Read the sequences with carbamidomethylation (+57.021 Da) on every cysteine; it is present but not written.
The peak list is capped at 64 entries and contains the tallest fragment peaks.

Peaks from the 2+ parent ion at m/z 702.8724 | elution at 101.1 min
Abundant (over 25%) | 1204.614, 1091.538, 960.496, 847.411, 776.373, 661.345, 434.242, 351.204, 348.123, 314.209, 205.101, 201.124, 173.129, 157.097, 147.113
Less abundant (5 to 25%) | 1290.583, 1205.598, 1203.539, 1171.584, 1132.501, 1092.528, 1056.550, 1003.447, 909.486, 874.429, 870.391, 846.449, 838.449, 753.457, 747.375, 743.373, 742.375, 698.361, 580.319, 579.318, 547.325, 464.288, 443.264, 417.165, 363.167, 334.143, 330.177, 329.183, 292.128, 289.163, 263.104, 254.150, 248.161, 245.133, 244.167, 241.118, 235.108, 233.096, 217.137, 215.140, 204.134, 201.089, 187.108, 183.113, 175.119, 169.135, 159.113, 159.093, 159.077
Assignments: 175.12: y1+ +R | 289.16: y2+ +N | 661.35: y5+ +QML | 776.37: y6+ +D | 847.41: y7+ +A | 960.50: y8+ +L | 1091.54: y9+ +M | 1204.61: y10+ +L | 201.12: b2+ +TV | 314.21: b3+ +L | 183.11: b2-H2O+ | 173.13: a2+
Suggested sequence: TVLMLADQMLNR
Est. probability: 0.99
Also possible: n/a
Modified residues: none | Chemical formula: C59H105N17O18S2 | Precursor mass error: +2.7 ppm | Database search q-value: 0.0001 | Organism: Bombyx mori
Likely co-fragmented peptide: ISAEEMYDIFGK, 2+, precursor 701.83. Ions: 147.11: y1+ | 204.13: y2+ | 351.20: y3+ | 464.29: y4+ | 579.32: y5+ | 742.38: y6+

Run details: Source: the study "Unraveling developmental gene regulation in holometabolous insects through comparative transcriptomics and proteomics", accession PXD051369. The specimen is from Bombyx mori. Conditions of this sample: material: whole animal; time: pupa, day 3 post-pupation; stage: pupa. Proteolytic enzyme: trypsin. MS2 spectra: HCD, acquired on Orbitrap Exploris 480.